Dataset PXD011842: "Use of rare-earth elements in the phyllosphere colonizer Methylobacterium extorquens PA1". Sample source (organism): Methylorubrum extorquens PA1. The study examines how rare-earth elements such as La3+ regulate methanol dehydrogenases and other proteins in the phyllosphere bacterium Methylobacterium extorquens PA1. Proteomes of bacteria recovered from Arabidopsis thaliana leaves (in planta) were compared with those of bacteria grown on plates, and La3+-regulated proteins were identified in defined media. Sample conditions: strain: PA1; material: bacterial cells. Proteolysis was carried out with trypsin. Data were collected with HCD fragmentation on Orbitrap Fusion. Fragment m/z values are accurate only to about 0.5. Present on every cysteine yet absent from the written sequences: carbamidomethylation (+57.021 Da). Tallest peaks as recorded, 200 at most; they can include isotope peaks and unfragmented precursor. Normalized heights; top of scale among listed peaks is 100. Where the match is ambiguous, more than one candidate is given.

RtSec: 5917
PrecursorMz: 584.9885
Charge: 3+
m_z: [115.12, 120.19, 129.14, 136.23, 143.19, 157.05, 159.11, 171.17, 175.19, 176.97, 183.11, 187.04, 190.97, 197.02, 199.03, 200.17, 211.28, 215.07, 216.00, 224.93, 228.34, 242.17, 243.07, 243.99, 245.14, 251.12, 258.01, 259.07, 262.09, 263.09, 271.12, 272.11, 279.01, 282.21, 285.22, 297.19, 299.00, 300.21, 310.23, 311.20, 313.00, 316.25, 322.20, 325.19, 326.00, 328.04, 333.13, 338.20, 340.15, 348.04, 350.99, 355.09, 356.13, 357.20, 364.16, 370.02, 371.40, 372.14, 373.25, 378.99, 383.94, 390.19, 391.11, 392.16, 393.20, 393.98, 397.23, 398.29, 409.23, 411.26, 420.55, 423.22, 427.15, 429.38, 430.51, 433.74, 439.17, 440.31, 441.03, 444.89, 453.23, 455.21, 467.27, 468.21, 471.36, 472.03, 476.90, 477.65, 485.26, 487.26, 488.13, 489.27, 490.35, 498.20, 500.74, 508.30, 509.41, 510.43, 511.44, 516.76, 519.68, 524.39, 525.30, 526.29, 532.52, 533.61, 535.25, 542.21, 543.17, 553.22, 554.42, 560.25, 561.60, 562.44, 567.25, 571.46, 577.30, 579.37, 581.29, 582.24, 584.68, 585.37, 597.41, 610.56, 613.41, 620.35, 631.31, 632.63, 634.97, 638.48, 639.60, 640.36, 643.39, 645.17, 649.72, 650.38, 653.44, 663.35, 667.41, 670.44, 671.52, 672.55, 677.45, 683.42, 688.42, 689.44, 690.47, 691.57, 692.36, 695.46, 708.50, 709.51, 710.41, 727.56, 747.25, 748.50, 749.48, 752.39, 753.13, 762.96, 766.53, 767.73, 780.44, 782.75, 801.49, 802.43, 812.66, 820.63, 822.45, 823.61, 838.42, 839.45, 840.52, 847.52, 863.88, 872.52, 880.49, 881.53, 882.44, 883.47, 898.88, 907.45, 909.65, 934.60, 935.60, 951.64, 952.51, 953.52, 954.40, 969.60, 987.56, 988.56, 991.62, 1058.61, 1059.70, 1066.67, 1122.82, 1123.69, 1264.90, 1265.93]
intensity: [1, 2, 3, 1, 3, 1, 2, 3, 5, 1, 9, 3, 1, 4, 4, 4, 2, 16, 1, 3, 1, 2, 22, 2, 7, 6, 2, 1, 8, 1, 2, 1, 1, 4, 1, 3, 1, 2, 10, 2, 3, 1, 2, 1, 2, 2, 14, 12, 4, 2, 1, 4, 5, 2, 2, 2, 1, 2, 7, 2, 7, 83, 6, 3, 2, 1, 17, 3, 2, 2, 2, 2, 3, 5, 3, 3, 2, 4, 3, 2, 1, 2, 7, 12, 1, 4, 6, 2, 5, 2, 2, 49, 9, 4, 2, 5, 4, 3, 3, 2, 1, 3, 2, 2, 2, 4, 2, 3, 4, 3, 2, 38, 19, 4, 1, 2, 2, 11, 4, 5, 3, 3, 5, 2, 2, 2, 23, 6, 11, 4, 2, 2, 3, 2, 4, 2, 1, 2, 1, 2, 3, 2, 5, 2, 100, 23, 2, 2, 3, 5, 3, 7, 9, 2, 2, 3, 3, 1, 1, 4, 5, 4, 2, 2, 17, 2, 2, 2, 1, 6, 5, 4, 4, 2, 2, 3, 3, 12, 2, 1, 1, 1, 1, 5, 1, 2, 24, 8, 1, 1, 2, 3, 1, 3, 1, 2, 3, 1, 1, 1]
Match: ELIEPLADALGAAVGASR, confident
Modified residues: none
Intensity explained: 53%
Bond coverage: 16 of 17
Measured neutral mass: 1751.944 Da
Order not shown by the fragments: E1-L2
Marked peaks: y1 (175.19), y2 (262.09), y3 (333.13), y4 (390.19), y5 (489.27), y6 (560.25), y7 (631.31), y8 (688.42), y9 (801.49), y10 (872.52), y11 (987.56), y12 (1058.61), y14²⁺ (634.97), b2 (243.07), b3 (356.13), b4 (485.26), b5 (582.24), b6 (695.46), b8 (881.53), b9 (952.51), b11²⁺ (561.60), y4-H2O (372.14), b3-H2O (338.20), b4-H2O (467.27), a2 (215.07), b3 M+1 (357.20), y4 M+1 (391.11), y5 M+1 (490.35), y8 M+1 (689.44), y9 M+1 (802.43), b8 M+1 (882.44), b9 M+1 (953.52), y12 M+1 (1059.70)